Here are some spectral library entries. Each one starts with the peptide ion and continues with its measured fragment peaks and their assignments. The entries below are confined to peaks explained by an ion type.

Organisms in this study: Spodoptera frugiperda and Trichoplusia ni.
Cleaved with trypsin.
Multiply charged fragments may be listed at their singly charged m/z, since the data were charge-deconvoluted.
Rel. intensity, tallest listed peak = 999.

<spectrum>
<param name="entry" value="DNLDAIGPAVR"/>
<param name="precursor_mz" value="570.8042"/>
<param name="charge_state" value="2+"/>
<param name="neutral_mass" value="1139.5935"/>
<mz_array>175.119 200.139 202.083 212.067 213.051 228.134 229.117 230.077 300.155 326.135 343.160 441.162 442.278 458.190 482.270 499.299 512.201 529.225 612.382 683.420 798.447 911.531 1140.593</mz_array>
<intensity_array>98 36 75 71 67 43 55 591 40 42 78 85 163 75 57 999 99 90 494 569 905 242 44</intensity_array>
<label>"y1" "internal NL-CO" "a2" "b2-H2O" "b2-NH3" "internal NL" "internal LD" "b2" "internal LDA" "b3-NH3" "b3" "b4-NH3" "y4" "b4" "y5-NH3" "y5" "b5-NH3" "b5" "y6" "y7" "y8" "y9" "prec"</label>
</spectrum>
Estimated probability: 0.99

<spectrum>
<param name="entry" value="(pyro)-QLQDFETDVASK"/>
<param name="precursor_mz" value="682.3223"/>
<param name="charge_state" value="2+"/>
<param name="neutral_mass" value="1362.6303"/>
<mz_array>120.081 129.102 147.113 197.129 216.098 225.124 234.145 242.150 244.093 277.119 305.183 346.127 353.182 392.148 404.252 440.215 468.208 493.193 519.275 615.278 620.327 731.363 749.369 896.435 993.449 1011.465 1121.516</mz_array>
<intensity_array>206 60 160 419 47 297 295 141 320 120 506 52 895 48 221 96 986 51 225 61 793 159 999 584 55 807 179</intensity_array>
<label>"immonium F" "y1-H2O" "y1" "a2" "internal QD-CO" "b2" "y2" "internal LQ" "internal QD" "internal FE" "y3" "internal ETD" "b3" "internal DFE" "y4" "a4" "b4" "internal DFET" "y5" "b5" "y6" "y7-H2O" "y7" "y8" "y9-H2O" "y9" "y10-H2O"</label>
</spectrum>
Estimated probability: 0.99

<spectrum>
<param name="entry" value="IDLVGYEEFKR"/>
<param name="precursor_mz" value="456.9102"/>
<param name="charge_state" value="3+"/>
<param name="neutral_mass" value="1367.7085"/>
<mz_array>136.076 175.119 185.165 193.098 201.124 213.160 221.092 229.119 303.214 328.187 342.203 385.209 450.283 579.326 690.356 708.369 871.432 910.442 911.430 928.453 1027.522 1140.609 1255.635</mz_array>
<intensity_array>66 52 81 63 204 22 23 196 19 12 21 10 59 115 56 243 177 10 33 999 340 29 39</intensity_array>
<label>"immonium Y" "y1" "internal LV-CO" "internal GY-CO" "a2" "internal LV" "internal GY" "b2" "y2" "internal DLV" "b3" "internal DLVG" "y3" "y4" "y5-H2O" "y5" "y6" "y7-H2O" "y7-NH3" "y7" "y8" "y9" "y10"</label>
</spectrum>
Estimated probability: 0.99